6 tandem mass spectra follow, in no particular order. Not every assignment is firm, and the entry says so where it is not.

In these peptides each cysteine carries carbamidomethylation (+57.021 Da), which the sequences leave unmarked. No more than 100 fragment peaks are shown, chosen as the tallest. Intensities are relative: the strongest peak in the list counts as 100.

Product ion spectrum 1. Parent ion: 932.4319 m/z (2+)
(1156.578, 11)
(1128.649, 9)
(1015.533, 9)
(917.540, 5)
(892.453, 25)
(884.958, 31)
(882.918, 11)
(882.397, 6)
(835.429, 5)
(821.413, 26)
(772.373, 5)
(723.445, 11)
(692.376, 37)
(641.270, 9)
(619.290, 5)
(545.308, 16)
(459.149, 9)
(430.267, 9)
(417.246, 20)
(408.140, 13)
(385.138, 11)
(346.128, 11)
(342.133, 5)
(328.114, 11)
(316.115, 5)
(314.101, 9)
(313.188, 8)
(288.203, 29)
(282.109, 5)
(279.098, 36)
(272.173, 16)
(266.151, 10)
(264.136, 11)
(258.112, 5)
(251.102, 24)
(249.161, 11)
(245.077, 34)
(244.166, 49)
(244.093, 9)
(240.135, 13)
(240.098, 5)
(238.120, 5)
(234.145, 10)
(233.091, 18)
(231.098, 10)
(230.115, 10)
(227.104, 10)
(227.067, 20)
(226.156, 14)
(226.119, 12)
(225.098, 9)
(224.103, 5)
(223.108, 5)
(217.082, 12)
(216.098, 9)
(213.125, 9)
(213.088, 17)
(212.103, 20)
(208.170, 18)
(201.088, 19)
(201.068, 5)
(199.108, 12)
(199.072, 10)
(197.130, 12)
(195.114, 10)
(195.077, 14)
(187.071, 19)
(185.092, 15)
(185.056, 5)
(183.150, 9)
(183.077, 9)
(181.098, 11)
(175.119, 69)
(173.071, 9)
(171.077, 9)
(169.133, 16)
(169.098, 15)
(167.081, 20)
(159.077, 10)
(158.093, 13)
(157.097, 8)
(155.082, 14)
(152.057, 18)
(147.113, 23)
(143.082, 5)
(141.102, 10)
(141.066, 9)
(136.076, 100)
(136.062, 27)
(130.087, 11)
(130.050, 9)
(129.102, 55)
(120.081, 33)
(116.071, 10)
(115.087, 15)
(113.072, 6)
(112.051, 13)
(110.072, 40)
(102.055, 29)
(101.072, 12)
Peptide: EDYSAAPNPPS[+79.9663]PSLLPK as its M+1 isotope (tentative); alternatively EDYSAAPNPPSPS[+79.9663]LLPK as its M+1 isotope (doubtful)
Ions assigned, assuming the first:
102.055	a1+
129.102	y1-H2O+
130.087	y1-NH3+
136.076	immonium Y
147.113	y1+
212.103	internal SAA-H2O
217.082	a2+
226.156	y2-H2O+
227.067	b2-H2O+
230.115	internal SAA
240.135	internal AAP
244.166	y2+
245.077	b2+
408.140	b3+
723.445	y7-H3PO4+
821.413	y7+
917.540	y9-H3PO4+
1015.533	y9+
1128.649	y11-H3PO4+

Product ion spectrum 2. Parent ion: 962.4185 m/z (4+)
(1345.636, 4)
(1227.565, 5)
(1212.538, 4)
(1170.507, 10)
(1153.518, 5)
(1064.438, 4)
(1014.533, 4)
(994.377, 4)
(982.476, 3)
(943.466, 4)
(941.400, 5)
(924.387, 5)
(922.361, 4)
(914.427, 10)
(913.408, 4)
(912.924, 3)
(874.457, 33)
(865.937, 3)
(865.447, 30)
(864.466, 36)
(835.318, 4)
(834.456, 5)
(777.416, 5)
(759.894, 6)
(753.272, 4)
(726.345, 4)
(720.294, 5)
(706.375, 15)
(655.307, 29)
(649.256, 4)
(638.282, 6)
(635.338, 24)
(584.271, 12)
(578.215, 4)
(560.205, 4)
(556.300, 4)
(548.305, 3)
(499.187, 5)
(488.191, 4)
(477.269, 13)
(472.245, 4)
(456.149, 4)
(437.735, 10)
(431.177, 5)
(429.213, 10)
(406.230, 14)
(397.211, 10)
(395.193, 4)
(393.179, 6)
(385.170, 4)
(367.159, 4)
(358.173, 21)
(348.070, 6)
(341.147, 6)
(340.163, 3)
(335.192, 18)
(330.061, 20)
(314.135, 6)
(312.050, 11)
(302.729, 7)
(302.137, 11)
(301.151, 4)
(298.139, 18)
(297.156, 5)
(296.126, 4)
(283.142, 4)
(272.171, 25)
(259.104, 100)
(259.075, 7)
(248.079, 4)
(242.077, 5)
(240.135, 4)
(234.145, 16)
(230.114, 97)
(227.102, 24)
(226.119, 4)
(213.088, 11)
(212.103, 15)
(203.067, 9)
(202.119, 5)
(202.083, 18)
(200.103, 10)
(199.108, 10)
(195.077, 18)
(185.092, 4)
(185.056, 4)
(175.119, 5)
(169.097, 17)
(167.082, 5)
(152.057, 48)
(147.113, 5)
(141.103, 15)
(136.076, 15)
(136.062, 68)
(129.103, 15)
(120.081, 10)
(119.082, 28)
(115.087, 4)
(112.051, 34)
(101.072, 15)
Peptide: SDVEM[+15.9949]ADASAAQTPAPESAAQTQQTDDAS[+79.9663]PAASAAATSK as its M+2 isotope (leaning); alternatively SDVEM[+15.9949]ADASAAQT[+79.9663]PAPESAAQTQQTDDASPAASAAATSK as its M+2 isotope (doubtful)
Ions assigned, assuming the first:
101.072	immonium Q
129.103	y1-H2O+
147.113	y1+
185.056	b2-H2O+
203.067	b2+
234.145	y2+
302.137	b3+
335.192	y3+
406.230	y4+
431.177	b4+
437.735	y10++
472.245	y11-H3PO4++
477.269	y5+
548.305	y6+
560.205	b5-H2O+
578.215	b5+
635.338	y7+
649.256	b6+
706.375	y8+
777.416	y9+
835.318	b8+
874.457	y10+
922.361	b9+
1014.533	y12-H3PO4+
1064.438	b11+
1227.565	y26-H3PO4++
1345.636	y15-H3PO4+

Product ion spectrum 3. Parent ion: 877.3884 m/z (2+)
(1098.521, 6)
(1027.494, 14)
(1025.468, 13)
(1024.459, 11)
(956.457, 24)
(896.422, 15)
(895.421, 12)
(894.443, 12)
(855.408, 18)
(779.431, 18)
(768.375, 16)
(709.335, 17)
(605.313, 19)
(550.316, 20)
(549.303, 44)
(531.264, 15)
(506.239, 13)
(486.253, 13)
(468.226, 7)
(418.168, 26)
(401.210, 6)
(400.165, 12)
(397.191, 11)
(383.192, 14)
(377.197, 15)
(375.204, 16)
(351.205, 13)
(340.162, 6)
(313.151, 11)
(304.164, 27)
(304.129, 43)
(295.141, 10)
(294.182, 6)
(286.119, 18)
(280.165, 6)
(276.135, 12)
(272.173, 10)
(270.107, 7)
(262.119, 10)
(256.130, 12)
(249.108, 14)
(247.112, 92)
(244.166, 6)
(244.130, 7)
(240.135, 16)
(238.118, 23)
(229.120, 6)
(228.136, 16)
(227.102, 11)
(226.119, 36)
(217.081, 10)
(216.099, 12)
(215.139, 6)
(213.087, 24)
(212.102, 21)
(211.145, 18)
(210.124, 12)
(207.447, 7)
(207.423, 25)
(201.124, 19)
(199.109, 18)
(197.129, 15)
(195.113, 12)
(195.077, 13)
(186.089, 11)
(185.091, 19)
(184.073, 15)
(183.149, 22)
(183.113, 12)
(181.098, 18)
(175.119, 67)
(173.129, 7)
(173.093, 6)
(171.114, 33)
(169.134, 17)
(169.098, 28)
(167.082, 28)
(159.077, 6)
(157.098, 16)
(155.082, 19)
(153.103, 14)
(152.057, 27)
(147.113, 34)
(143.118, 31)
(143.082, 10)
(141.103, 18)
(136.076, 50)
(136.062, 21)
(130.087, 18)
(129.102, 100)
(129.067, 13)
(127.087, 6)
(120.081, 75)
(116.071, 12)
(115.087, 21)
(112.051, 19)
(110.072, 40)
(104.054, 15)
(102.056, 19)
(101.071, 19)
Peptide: S[+79.9663]SFNLVEWCPTGFK as its M+2 isotope (tentative); alternatively SS[+79.9663]FNLVEWCPTGFK as its M+2 isotope (doubtful)
Ions assigned, assuming the first:
102.056	immonium E
120.081	immonium F
129.102	y1-H2O+
130.087	y1-NH3+
147.113	y1+
294.182	y2+
304.129	b3-H3PO4+
351.205	y3+
549.303	y5+
709.335	y6+
895.421	y7+
896.422	y7+ iso1
1024.459	y8+
1025.468	y8+ iso1

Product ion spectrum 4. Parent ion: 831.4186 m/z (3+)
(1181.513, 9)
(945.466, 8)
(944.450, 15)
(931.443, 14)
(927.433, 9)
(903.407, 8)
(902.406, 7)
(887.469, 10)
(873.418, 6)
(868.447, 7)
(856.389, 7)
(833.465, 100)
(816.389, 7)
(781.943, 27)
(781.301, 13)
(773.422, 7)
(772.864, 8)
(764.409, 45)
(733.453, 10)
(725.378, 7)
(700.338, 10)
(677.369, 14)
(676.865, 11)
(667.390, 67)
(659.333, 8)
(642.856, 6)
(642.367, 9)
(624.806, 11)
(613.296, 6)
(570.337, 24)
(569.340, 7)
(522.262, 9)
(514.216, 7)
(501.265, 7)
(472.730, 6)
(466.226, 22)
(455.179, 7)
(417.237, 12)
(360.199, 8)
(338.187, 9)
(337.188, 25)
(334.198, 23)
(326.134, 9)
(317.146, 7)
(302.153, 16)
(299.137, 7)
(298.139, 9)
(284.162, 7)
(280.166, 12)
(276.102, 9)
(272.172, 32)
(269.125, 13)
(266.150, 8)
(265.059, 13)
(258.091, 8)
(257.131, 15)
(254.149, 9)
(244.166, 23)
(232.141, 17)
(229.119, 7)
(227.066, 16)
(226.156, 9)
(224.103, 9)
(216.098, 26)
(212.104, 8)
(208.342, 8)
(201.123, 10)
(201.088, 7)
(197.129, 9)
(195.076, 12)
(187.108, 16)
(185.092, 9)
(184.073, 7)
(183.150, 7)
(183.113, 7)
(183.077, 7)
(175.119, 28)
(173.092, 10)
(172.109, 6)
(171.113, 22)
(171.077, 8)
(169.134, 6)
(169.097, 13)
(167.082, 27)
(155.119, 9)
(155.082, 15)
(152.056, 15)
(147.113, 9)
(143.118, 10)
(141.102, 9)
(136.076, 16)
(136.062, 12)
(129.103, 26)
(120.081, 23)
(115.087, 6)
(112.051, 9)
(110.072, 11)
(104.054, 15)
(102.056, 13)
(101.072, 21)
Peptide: VAM[+15.9949]LNTNEAVATSQLPS[+79.9663]PPLQGR as its M+2 isotope (leaning); alternatively VAM[+15.9949]LN[+0.9840]TNEAVATSQLPS[+79.9663]PPLQGR as its M+1 isotope (doubtful); alternatively VAM[+15.9949]LNTN[+0.9840]EAVATSQLPS[+79.9663]PPLQGR as its M+1 isotope (doubtful)
Ions assigned, assuming the first:
101.072	immonium Q
102.056	immonium E
104.054	immonium M
143.118	a2+
171.113	b2+
175.119	y1+
232.141	y2+
254.149	b3-CH4SO+
299.137	internal TSQ-H2O
317.146	internal TSQ
334.198	y6++
360.199	y3+
417.237	y8-H3PO4++
466.226	y8++
570.337	y5+
667.390	y6+
833.465	y8-H3PO4+
931.443	y8+

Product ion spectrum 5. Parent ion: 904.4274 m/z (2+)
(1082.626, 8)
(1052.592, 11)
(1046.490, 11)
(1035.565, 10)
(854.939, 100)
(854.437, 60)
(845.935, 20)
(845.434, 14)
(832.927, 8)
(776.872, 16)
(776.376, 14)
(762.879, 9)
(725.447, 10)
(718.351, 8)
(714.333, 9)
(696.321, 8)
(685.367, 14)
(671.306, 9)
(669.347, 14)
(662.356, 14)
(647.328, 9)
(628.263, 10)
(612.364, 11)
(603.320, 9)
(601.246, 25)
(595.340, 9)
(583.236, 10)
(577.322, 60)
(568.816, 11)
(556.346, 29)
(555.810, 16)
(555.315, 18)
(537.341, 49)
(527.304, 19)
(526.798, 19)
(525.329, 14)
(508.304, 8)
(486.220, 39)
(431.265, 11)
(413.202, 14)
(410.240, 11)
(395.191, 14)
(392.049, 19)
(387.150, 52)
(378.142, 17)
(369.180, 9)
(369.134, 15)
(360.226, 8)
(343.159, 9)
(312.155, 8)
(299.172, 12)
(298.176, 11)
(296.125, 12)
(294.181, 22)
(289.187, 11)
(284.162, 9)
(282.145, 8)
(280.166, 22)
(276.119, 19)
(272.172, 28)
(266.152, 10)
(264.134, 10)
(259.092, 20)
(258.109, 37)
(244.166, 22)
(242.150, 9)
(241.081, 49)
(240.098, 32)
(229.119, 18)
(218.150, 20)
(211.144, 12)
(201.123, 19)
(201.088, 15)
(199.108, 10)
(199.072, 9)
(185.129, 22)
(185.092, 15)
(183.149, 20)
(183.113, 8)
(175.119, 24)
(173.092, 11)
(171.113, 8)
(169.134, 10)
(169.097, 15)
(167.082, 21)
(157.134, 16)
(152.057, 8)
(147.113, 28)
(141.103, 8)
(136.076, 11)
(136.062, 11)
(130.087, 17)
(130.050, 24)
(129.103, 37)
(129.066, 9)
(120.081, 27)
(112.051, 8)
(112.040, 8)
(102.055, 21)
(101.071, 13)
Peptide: LAADS[+79.9663]DTPTELSPRPR as its M+2 isotope (fairly confident)
Ions assigned:
102.055	immonium E
157.134	a2+
175.119	y1+
185.129	b2+
272.172	y2+
508.304	y4-NH3+
525.329	y4+
526.798	y9++
527.304	y9++ iso1
568.816	y10-NH3++
577.322	y10++
595.340	y5-NH3+
612.364	y5+
669.347	y12-H3PO4++
725.447	y6+
854.437	parent-H3PO4++
854.939	parent-H3PO4++ iso1
1035.565	y9-NH3+
1052.592	y9+

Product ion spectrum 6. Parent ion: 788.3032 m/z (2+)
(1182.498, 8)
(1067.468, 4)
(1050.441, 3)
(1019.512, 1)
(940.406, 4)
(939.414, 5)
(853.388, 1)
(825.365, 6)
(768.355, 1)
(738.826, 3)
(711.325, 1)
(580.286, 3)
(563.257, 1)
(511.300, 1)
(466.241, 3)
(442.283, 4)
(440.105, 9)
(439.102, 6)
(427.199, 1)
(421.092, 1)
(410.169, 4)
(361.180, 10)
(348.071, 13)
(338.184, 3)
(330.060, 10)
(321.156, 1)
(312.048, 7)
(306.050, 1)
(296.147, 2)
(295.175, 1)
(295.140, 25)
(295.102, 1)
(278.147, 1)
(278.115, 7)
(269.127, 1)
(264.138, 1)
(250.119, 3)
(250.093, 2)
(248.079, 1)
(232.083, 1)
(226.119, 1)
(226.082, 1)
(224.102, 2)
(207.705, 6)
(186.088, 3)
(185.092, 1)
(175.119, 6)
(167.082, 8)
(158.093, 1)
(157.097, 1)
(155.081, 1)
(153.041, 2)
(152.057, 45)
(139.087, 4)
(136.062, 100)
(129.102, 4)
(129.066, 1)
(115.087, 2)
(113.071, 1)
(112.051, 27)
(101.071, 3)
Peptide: S[+79.9663]PQDQNGGMNGAYR as its M+1 isotope (confident)
Ions assigned:
101.071	immonium Q
158.093	y1-NH3+
167.082	b2-H3PO4+
175.119	y1+
295.140	b3-H3PO4+
321.156	y2-NH3+
338.184	y2+
410.169	b4-H3PO4+
466.241	y4+
563.257	y5-NH3+
580.286	y5+
711.325	y6+
738.826	parent-H3PO4++
768.355	y7+
825.365	y8+
939.414	y9+
1050.441	y10-NH3+
1067.468	y10+
1182.498	y11+

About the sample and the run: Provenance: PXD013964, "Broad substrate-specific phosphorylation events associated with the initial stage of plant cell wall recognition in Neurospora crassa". The origin of the sample is Neurospora crassa. The protease here was trypsin. Spectra were acquired on Q Exactive.